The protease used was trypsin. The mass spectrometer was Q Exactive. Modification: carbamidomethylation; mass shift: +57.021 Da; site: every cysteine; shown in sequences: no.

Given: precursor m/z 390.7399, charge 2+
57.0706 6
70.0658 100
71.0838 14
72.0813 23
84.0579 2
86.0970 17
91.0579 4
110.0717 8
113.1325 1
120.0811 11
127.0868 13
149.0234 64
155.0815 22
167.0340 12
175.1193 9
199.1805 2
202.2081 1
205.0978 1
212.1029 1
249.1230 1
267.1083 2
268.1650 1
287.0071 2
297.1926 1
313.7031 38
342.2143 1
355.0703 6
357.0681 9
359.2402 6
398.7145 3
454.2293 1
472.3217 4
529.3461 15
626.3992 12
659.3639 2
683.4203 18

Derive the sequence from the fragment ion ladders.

In neutral form, the 2+ precursor at m/z 390.7399 has a mass of 779.465 Da.

y series from the C-terminal end, starting value H2O + H+ (19.018):
y1 175.1193: +156.1015 = R
y3 359.2402: +184.1209 = a gap, perhaps A + L/I
y4 472.3217: +113.0815 = L/I
y5 529.3461: +57.0244 = G
y6 626.3992: +97.0531 = P
y7 683.4203: +57.0211 = G
MH+ - last y ion: 97.05 = P

From these steps alone: PGPGL[gap 184.1209]R. L = Leu or Ile.

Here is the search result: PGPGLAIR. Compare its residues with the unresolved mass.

184.1209: AI, 184.121 by calculation
Calculated mass 779.465 Da; observed 779.465 Da.

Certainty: very high, 99%
Interpreted peaks: {"imm P": 70.0658, "imm L/I": 86.0970, "a2": 127.0868, "b2": 155.0815, "y1": 175.1193, "internal GPG": 212.1029, "internal PGL": 268.1650, "y6(2+)": 313.7031, "y7(2+)": 342.2143, "y3": 359.2402, "y4": 472.3217, "y5": 529.3461, "y6": 626.3992, "y7": 683.4203}